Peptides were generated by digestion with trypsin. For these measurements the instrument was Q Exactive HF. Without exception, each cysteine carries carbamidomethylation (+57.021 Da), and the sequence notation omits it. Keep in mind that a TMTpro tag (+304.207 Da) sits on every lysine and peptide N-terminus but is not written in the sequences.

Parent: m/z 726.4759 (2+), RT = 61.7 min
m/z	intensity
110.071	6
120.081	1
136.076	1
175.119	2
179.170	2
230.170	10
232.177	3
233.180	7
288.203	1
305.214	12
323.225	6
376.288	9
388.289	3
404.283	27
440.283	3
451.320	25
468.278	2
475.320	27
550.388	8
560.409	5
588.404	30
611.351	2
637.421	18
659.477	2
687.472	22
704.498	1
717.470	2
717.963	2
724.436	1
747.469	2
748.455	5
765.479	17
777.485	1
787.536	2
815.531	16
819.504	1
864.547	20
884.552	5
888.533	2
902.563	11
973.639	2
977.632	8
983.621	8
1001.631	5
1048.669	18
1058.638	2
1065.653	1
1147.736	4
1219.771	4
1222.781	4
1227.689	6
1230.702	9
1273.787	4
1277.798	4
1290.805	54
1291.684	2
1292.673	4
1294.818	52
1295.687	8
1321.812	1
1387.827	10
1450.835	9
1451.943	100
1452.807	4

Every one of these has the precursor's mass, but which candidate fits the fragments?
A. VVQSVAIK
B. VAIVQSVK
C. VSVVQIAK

VAIVQSVK, candidate B. Matched b and y ions stand at 5 for A, 14 for B and 4 for C.

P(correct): 99%
Ion assignments: 305.214 -> intact tag, 376.288 -> a1, 404.283 -> b1, 451.320 -> y1, 475.320 -> b2, 550.388 -> y2, 560.409 -> a3, 588.404 -> b3, 637.421 -> y3, 659.477 -> a4, 687.472 -> b4, 717.470 -> precursor-H2O^2+, 717.963 -> precursor-NH3^2+, 747.469 -> y4-H2O, 748.455 -> y4-NH3, 765.479 -> y4, 787.536 -> a5, 815.531 -> b5, 864.547 -> y5, 884.552 -> b6-H2O, 902.563 -> b6, 973.639 -> a7, 977.632 -> y6, 983.621 -> b7-H2O, 1001.631 -> b7, 1048.669 -> y7, 1451.943 -> precursor